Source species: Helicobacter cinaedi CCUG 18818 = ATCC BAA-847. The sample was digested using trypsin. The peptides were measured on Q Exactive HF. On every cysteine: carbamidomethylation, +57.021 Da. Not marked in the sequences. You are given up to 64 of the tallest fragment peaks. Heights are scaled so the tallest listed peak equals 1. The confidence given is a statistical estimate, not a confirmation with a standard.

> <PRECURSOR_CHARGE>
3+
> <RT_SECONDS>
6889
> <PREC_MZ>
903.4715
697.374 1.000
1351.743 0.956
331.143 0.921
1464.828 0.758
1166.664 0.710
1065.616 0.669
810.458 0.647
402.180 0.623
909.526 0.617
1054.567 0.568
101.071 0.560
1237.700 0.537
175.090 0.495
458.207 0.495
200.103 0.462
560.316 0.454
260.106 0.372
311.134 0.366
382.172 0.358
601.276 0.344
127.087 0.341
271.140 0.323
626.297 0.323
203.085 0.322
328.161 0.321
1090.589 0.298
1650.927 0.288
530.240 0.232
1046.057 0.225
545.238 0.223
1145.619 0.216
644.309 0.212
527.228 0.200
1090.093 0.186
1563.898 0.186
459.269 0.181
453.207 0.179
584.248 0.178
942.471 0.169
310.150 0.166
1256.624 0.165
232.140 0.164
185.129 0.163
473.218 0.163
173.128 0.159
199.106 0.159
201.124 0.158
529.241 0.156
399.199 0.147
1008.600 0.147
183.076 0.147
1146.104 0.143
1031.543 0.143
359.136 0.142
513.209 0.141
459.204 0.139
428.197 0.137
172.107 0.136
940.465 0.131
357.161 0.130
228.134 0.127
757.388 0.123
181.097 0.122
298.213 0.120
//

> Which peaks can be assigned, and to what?
232.140 = y2+, 459.269 = y4+, 560.316 = y5+, 697.374 = y6+, 810.458 = y7+, 909.526 = y8+, 1008.600 = y9+, 1065.616 = y10+, 1166.664 = y11+, 1237.700 = y12+, 1351.743 = y13+, 1464.828 = y14+, 1563.898 = y15+, 1650.927 = y16+, 1054.567 = y20++, 1090.093 = y21++, 203.085 = b2+, 331.143 = b3+, 402.180 = b4+, 530.240 = b5+, 601.276 = b6+, 1046.057 = y20-NH3++, 513.209 = b5-NH3+, 584.248 = b6-NH3+, 175.090 = a2+, 172.107 = int QA-CO, 181.097 = int PT-H2O, 199.106 = int PT, 200.103 = int QA, 228.134 = int IN, 260.106 = int MQ, 271.140 = int AQA, 328.161 = int QAQ, 399.199 = int QAQA, 458.207 = int PTMQ, 459.204 = int MQAQ, 545.238 = int PTMQS, 644.309 = int PTMQSV, 101.071 = immonium Q, 1090.589 = y21++ 13C

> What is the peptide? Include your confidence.
AMQAQAPTMQSVINATGVVIHTNLGR (firm, 99%)

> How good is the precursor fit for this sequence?
The computed m/z is 903.4705; the error is therefore +1.1 ppm.

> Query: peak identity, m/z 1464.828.
Peak m/z 1464.828 -> y14+: the last 14 residues (INATGVVIHTNLGR), charge 1+.

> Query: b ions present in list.
b2, b3, b4, b5 and b6.

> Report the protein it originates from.
L-seryl-tRNA(Sec) selenium transferase (selA, A0AAI8MKB4), residues 80 to 105.